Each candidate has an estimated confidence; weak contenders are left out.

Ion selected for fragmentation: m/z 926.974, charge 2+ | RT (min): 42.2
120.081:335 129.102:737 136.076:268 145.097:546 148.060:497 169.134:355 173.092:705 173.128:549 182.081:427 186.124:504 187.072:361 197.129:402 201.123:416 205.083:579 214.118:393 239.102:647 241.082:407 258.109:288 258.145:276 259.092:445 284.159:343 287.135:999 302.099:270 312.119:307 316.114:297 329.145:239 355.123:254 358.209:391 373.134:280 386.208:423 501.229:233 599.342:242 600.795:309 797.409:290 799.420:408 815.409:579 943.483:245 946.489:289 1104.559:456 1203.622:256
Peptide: TANVDSKVQQELTSLGY, probability 0.90
PTMs: none
Theoretical neutral mass: 1851.9214 Da
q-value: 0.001
From protein: 60S ribosomal protein (AA0117_g7204, A0A177DWA3)
Position in protein: 186-202
Observed mass: 1851.933 Da
Peaks accounted for:
136.076,Y immonium
145.097,a2
173.092,b2
182.081,y1
239.102,y2
258.145,internal-SLG
287.135,b3
329.145,internal-NVD
501.229,b5
600.795,b11^2
797.409,b8-H2O
943.483,b9

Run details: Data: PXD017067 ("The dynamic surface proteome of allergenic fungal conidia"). Sample details: organism: Alternaria alternata; material: resting conidia. The proteins had been digested by trypsin. Analysis was carried out on Q Exactive.